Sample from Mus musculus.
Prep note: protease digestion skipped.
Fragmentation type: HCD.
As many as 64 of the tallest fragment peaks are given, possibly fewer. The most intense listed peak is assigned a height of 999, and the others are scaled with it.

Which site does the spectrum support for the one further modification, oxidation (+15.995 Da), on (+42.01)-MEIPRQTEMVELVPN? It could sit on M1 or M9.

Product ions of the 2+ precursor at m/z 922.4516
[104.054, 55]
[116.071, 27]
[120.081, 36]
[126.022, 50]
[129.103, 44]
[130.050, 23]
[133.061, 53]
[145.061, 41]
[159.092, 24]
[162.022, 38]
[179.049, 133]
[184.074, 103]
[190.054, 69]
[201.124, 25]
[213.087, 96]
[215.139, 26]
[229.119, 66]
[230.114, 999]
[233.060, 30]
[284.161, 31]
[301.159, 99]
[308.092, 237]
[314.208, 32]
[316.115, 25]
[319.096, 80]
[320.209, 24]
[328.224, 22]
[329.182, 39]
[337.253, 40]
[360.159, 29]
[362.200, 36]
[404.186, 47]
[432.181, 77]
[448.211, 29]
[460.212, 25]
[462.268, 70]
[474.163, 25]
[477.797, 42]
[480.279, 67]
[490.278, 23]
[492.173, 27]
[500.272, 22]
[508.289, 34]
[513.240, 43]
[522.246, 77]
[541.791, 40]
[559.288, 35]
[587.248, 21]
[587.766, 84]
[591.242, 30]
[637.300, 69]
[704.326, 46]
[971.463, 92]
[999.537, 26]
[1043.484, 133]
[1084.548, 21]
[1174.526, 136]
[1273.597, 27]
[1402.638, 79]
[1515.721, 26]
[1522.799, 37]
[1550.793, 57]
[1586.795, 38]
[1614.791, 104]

Site = M1; peptide = (+42.01)-M(+15.99)EIPRQTEMVELVPN. The assignment to M1 agrees with b2 at 319.096, b3 at 432.181 and b8 at 1043.484, while the assignment to M9 does not.

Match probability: 0.99
Peak labels: imm. M (104.054); y1 (133.061); b1 (190.054); internal VE-28 (201.124); y2-17 (213.087); internal VE (229.119); y2 (230.114); b2 (319.096); y3 (329.182); internal EMV (360.159); a3 (404.186); b3 (432.181); b8-18(2+) (513.240); b8(2+) (522.246); b9(2+) (587.766); b10(2+) (637.300); b8 (1043.484); b9 (1174.526); b10 (1273.597); b11 (1402.638); b12 (1515.721); b13-64 (1550.793); a13 (1586.795); b13 (1614.791)